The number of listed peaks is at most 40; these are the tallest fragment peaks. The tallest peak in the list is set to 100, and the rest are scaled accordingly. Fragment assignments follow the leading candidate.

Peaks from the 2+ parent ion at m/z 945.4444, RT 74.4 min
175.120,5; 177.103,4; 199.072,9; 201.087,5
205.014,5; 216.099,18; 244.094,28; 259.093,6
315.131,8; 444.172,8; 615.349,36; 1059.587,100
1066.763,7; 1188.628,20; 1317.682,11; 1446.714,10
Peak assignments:
175.120 → y1
615.349 → y5
1059.587 → y9
1188.628 → y10
1317.682 → y11
1446.714 → y12
244.094 → b2
315.131 → b3
444.172 → b4
216.099 → a2
201.087 → int(EA)
259.093 → int(EE)
Putative IDs: {"(+57.02)-GEAEEEEPFSLPLTER": 0.65, "GE(+57.02)AEEEEPFSLPLTER": 0.10, "none of these": 0.25}
Localization is not certain.

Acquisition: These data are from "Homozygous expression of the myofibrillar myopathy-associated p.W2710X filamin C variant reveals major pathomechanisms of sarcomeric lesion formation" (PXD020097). Biological source: Mus musculus. Sample details: material: soleus muscle fiber sarcoplasm, laser-microdissected; extract: tryptic digest. Digestion of the proteins employed trypsin. Measurements were performed with Q Exactive as the instrument.